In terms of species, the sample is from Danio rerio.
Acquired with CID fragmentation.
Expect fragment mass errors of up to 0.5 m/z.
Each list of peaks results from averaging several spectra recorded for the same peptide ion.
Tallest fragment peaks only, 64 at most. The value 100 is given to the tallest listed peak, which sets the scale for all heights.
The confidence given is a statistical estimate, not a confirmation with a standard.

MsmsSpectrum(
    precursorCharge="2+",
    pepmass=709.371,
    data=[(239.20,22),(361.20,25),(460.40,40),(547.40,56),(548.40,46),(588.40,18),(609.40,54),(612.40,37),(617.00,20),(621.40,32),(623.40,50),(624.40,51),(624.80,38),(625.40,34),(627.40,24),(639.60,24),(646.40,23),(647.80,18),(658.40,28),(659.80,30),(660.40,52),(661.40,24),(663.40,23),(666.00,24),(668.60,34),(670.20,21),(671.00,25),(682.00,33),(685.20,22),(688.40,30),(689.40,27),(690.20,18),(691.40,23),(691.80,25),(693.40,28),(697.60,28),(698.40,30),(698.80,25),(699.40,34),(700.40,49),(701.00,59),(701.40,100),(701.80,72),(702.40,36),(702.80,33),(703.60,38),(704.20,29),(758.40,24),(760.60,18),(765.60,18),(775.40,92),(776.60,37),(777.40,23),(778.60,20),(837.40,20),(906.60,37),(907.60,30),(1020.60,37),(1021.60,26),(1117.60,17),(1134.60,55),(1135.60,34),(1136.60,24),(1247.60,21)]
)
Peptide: VAINNMDLSVVDK
ID confidence: near certain
Molecular formula: C60H104N16O21S | Calculated mass: 1416.7283 Da | Explained intensity: 32% | Bonds covered: 9 of 12
Interpreted peaks: y3 361.20, y4 460.40, y5 547.40, y6 660.40, y7 775.40, y8 906.60, y9 1020.60, y10 1134.60, y11 1247.60, y11 2+ 624.40, b7 758.40, y10-NH3 1117.60, parent-H2O 2+ 700.40, y6 M+1 661.40, y7 M+1 776.60, y9 M+1 1021.60, y10 M+1 1135.60